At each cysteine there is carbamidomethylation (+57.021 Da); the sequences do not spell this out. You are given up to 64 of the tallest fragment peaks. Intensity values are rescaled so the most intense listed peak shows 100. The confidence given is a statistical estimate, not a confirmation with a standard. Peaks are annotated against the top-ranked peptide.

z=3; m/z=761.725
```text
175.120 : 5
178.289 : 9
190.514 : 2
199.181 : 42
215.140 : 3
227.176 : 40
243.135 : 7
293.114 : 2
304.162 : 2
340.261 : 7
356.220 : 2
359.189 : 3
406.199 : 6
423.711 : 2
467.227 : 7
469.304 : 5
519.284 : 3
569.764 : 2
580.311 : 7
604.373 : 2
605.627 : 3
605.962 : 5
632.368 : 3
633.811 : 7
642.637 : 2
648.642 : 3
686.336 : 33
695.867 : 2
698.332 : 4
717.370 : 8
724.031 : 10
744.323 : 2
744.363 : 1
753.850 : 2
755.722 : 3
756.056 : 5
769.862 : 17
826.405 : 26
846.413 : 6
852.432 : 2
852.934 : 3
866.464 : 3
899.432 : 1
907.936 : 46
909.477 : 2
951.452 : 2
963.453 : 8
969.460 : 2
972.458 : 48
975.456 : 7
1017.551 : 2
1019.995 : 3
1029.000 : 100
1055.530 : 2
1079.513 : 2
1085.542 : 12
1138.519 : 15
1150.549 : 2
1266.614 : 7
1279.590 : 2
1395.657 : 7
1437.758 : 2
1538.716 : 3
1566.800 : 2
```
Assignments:
175.120: y(1)
199.181: a(2)
215.140: internal-LE-CO
227.176: b(2)
243.135: internal-LE
293.114: internal-EY
304.162: y(2)
340.261: b(3)
356.220: internal-LLE
359.189: y(5)++
406.199: internal-LEY
423.711: y(6)++
467.227: y(3)
469.304: b(4)
519.284: internal-LLEY
569.764: y(8)++
580.311: y(4)
604.373: a(5)
632.368: b(5)
633.811: y(9)++
648.642: y(14)+++
686.336: y(15)+++
698.332: y(10)++
717.370: y(5)
724.031: y(16)+++
755.722: parent-H2O+++
756.056: parent-NH3+++
769.862: y(11)++
826.405: y(12)++
846.413: y(6)
852.432: b(13)++
852.934: b(13)++ M+1
899.432: y(13)-NH3++
907.936: y(13)++
963.453: y(14)-H2O++
972.458: y(14)++
975.456: y(7)
1017.551: b(8)
1019.995: y(15)-H2O++
1029.000: y(15)++
1085.542: y(16)++
1138.519: y(8)
1266.614: y(9)
1395.657: y(10)
1437.758: b(11)
1538.716: y(11)
1566.800: b(12)
First choice: LLLEYLE(+14.02)EKYEEHLYER, probability 90%
Mods: methylation on E7 | Molecular formula: C106H159N23O33 | Share of listed intensity explained: 92% | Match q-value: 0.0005 | From protein: Glutathione S-transferase class-mu 26 kDa isozyme (P08515) | Protein positions: 19-35 | Protein's organism: Schistosoma japonicum | Residues whose order the peaks leave open: none

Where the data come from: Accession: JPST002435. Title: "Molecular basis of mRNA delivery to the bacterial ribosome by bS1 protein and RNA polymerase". The sample under study is from Escherichia coli. The sample: fraction: peptide SEC fraction 9. Protease used: trypsin. Note that the data were acquired on Orbitrap Fusion Lumos with HCD fragmentation.